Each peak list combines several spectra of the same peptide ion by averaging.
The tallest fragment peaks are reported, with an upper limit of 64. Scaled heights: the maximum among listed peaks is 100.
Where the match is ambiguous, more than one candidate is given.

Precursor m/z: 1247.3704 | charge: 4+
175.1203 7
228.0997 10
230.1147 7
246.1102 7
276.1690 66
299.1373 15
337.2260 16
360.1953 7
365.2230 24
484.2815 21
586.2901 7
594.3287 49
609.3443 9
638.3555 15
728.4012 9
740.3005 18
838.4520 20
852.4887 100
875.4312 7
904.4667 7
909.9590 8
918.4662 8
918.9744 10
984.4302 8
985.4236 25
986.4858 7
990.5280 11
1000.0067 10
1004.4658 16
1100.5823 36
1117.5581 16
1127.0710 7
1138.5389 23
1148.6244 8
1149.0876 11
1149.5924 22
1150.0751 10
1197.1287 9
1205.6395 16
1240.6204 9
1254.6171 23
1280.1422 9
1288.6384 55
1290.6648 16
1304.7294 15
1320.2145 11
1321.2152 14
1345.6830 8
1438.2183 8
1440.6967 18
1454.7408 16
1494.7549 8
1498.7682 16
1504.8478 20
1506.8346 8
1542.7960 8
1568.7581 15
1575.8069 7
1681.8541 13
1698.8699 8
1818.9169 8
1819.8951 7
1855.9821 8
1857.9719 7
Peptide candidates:
* SASAFNTDKLLWLNHHYIN(deam)ALPPEYVATHLQWHIEQENIDTR, fair, 80%
* something unlisted, speculative, 20%
Explained peaks:
y1+	175.1203
b3-H2O+	228.0997
int ASA	230.1147
b3+	246.1102
y2+	276.1690
b4-H2O+	299.1373
int PPEYV	586.2901
y7+	875.4312
y14++	909.9590
b16++	918.4662
b16++ M+1	918.9744
b17++	1000.0067
y8+	1004.4658
y9+	1117.5581
y18++	1127.0710
b11+	1148.6244
b20++	1149.5924
b20++ M+1	1150.0751
b21-H2O++	1197.1287
y10+	1254.6171
y21-NH3++	1280.1422
y21++	1288.6384
b33+++	1290.6648
y24++	1438.2183
y11+	1440.6967
y25++	1494.7549
b26++	1498.7682
y12+	1568.7581
b28-H2O++	1575.8069
y13+	1681.8541
b15+	1698.8699
y14+	1818.9169
y14+ M+1	1819.8951
b32-H2O++	1857.9719

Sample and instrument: The sample was sourced from Escherichia coli. Precursor fragmentation: HCD.